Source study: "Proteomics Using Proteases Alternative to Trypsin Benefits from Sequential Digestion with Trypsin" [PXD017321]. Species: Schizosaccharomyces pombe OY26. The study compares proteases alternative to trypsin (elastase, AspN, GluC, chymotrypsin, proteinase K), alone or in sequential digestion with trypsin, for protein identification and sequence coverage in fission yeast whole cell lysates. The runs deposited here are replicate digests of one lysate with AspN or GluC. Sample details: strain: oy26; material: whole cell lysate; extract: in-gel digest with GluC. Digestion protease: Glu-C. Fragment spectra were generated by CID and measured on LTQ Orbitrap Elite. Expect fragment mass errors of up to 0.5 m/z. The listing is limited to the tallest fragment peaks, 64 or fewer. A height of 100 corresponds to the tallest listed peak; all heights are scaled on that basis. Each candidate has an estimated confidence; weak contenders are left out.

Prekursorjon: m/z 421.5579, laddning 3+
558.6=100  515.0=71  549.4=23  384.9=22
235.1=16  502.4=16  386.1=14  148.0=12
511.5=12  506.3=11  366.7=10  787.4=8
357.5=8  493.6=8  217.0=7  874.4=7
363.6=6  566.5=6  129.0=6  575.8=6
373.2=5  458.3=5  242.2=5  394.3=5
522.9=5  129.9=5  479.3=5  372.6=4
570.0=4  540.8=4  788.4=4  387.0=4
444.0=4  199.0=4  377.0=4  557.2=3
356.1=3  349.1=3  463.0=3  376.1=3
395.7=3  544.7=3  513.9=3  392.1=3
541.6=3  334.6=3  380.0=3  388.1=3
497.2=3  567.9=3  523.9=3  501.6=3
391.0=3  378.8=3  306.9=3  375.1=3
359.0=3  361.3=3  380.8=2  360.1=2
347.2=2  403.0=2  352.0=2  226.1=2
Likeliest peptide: LKGKSKEDAASE, firm
Modifications: none; Chemical formula: C52H91N15O21; Precursor mass error: +0.4 ppm; Matched intensity: 52%; Bond coverage: 4 of 11; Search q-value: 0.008; Neutral mass: 1261.652 Da; Order not shown by the fragments: L1-K2, G3-A9
Peak labels:
558.6=100 [b11(2+)]  515.0=71 [b10(2+)]  549.4=23 [b11-H2O(2+)]  384.9=22 [unknown]
235.1=16 [y2]  502.4=16 [y10-H2O(2+)]  386.1=14 [unknown]  148.0=12 [y1]
511.5=12 [y10(2+)]  506.3=11 [unknown]  366.7=10 [unknown]  787.4=8 [unknown]
357.5=8 [unknown]  493.6=8 [unknown]  217.0=7 [y2-H2O]  874.4=7 [unknown]
363.6=6 [unknown]  566.5=6 [unknown]  129.0=6 [unknown]  575.8=6 [unknown]
373.2=5 [unknown]  458.3=5 [unknown]  242.2=5 [b2]  394.3=5 [unknown]
522.9=5 [unknown]  129.9=5 [unknown]  479.3=5 [b9(2+)]  372.6=4 [unknown]
570.0=4 [unknown]  540.8=4 [unknown]  788.4=4 [unknown]  387.0=4 [unknown]
444.0=4 [unknown]  199.0=4 [unknown]  377.0=4 [unknown]  557.2=3 [unknown]
356.1=3 [unknown]  349.1=3 [unknown]  463.0=3 [unknown]  376.1=3 [unknown]
395.7=3 [unknown]  544.7=3 [unknown]  513.9=3 [unknown]  392.1=3 [unknown]
541.6=3 [unknown]  334.6=3 [unknown]  380.0=3 [unknown]  388.1=3 [unknown]
497.2=3 [unknown]  567.9=3 [unknown]  523.9=3 [unknown]  501.6=3 [unknown]
391.0=3 [unknown]  378.8=3 [unknown]  306.9=3 [unknown]  375.1=3 [unknown]
359.0=3 [unknown]  361.3=3 [unknown]  380.8=2 [unknown]  360.1=2 [unknown]
347.2=2 [unknown]  403.0=2 [unknown]  352.0=2 [unknown]  226.1=2 [unknown]